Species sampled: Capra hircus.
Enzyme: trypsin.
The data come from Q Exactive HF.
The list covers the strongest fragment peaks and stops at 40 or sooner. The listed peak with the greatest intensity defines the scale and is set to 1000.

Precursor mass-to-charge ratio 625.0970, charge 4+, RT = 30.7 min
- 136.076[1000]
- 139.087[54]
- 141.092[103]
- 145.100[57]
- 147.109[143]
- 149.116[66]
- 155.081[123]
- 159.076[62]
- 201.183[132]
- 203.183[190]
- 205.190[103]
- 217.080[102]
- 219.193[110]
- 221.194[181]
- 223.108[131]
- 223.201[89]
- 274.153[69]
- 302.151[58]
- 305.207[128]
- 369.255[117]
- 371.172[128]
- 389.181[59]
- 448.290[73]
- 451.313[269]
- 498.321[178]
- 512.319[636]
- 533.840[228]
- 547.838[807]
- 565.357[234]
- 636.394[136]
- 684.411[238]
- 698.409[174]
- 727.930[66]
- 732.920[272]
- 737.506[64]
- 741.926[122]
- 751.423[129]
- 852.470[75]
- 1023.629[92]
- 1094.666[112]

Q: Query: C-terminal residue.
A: Lysine (K).

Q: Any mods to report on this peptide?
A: Reportable modification: yes; an iTRAQ 8-plex tag on the N-terminus, an iTRAQ 8-plex tag on K1 and an iTRAQ 8-plex tag on K15.

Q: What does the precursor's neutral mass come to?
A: 2496.359 Da, where the mass equals 4 times (m/z − 1.00728).

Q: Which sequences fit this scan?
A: (itraq8)-K(itraq8)TGQAPGFSYTDANK(itraq8) 99%

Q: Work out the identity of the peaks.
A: 451.313 = y1; 565.357 = y2; 636.394 = y3; 751.423 = y4; 852.470 = y5; 737.506 = b1; 369.255 = b1++; 448.290 = b3++; 1023.629 = b4; 512.319 = b4++; 1094.666 = b5; 547.838 = b5++; 698.409 = b8++; 741.926 = b9++; 732.920 = b9-H2O++; 155.081 = int PG; 159.076 = int TG; 217.080 = int TD; 389.181 = int PGFS; 136.076 = imm(Y); 305.207 = cleaved tag

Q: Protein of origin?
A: Cytochrome c (CYCS, P62894, Bos taurus), residues 40 to 54.

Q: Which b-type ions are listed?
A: b1, b3, b4, b5, b8 and b9.

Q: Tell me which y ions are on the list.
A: y1, y2, y3, y4 and y5.